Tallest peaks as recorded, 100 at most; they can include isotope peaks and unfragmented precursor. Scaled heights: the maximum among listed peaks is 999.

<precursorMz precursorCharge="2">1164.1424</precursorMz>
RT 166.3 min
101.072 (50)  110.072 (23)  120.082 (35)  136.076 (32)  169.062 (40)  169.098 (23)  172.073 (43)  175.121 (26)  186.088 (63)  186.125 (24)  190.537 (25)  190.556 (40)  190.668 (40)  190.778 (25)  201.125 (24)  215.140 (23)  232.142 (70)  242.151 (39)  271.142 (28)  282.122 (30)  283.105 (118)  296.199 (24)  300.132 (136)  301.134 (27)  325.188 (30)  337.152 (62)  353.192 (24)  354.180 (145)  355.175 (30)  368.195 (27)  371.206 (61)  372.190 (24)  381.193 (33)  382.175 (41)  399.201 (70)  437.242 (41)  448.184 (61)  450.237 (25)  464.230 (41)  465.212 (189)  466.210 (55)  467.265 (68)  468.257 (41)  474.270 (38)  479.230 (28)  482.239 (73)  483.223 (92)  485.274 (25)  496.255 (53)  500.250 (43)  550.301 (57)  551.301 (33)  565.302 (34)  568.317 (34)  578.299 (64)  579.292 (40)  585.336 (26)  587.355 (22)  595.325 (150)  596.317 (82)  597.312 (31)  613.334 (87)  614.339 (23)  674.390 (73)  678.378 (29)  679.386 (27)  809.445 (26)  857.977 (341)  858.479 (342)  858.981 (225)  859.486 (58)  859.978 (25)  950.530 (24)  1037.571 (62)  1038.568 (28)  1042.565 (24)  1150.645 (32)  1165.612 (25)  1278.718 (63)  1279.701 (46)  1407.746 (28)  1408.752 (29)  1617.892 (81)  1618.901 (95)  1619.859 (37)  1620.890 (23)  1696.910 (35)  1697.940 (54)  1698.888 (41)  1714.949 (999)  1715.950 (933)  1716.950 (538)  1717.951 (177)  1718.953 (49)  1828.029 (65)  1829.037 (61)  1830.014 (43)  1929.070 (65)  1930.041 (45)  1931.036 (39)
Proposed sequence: QGNVTLPPLEQLSYISLLEGR
Probability: 99%
Theoretical neutral mass: 2326.2533 Da | Error: +7.3 ppm | Matched intensity: 74% | Bonds covered: 16 of 20 | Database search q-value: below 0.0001 | Neutral mass: 2326.270 Da
Ion assignments: 101.072 a1, 136.076 immonium Y, 169.062 b2-17, 172.073 internal GN, 175.121 y1, 186.088 b2, 201.125 internal VT, 215.140 internal TL, 232.142 y2, 242.151 internal QL, 271.142 internal GNV, 282.122 b3-18, 283.105 b3-17, 300.132 b3, 301.134 b3 M+1, 371.206 a4, 372.190 internal GNVT, 381.193 b4-18, 382.175 b4-17, 399.201 b4, 437.242 internal PPLE, 474.270 y4, 482.239 b5-18, 483.223 b5-17, 500.250 b5, 565.302 internal PPLEQ, 585.336 a6, 587.355 y5, 595.325 b6-18, 613.334 b6, 614.339 b6 M+1, 674.390 y6, 809.445 y14^2, 857.977 y15^2, 858.479 y15^2 M+1, 858.981 y15^2 M+2, 859.486 y15^2 M+3, 950.530 y8, 1037.571 y9, 1038.568 y9 M+1, 1150.645 y10, 1278.718 y11, 1407.746 y12, 1408.752 y12 M+1, 1617.892 y14, 1618.901 y14 M+1, 1714.949 y15, 1715.950 y15 M+1, 1716.950 y15 M+2, 1717.951 y15 M+3, 1828.029 y16, 1829.037 y16 M+1, 1929.070 y17

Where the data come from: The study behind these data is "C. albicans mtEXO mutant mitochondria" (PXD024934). This sample is of Candida albicans origin. Recorded for this sample: material: isolated mitochondria; extract: FASP trypsin digest. Protein cleavage by trypsin. Instrument = LTQ Orbitrap Elite; fragmentation = HCD.